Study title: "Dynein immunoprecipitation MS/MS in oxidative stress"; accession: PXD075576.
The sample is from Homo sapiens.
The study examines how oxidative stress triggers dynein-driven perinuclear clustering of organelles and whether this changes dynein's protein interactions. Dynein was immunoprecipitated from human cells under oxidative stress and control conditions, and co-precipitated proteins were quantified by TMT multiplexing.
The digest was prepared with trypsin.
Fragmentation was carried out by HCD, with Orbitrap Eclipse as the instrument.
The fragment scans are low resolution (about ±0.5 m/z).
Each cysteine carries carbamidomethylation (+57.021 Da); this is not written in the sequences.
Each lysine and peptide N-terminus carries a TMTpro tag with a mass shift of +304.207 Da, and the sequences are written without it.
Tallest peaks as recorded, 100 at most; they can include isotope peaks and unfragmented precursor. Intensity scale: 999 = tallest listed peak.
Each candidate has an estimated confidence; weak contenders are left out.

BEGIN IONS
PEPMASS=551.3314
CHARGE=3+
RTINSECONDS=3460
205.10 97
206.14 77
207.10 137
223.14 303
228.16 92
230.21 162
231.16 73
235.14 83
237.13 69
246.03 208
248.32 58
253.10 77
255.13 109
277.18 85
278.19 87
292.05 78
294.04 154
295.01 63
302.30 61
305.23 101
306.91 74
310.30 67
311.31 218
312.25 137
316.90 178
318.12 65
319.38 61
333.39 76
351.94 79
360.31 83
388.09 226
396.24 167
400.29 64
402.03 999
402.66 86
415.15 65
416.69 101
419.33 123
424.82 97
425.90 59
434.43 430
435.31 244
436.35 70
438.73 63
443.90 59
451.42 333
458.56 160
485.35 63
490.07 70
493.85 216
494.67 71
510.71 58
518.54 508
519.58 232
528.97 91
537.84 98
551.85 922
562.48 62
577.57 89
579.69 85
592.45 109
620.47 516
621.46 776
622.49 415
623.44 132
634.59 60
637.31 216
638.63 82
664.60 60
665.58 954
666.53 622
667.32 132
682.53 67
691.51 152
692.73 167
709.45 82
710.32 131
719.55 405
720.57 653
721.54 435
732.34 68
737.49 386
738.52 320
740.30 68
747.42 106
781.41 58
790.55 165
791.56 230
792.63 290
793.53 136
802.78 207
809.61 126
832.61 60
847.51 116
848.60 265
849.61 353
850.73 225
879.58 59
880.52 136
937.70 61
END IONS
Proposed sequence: NVFHIASQK
Estimated probability: 99%
Alternative assignments: none
Chemical formula: C63[13C]14H124N16[15N]4O19; Theoretical neutral mass: 1650.9703 Da; Share of listed intensity explained: 23%; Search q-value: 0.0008; Source protein: Ribosomal biogenesis factor (RBIS, Q8N0T1); Measured neutral mass: 1650.972 Da
What each peak is:
y1 451.42
y2 579.69
y4 737.49
b1 419.33
b2 518.54
b3 665.58
b4 802.78
b4++ 402.03
b5++ 458.56
b6++ 493.85
y2-NH3 562.48
b2 M+1 519.58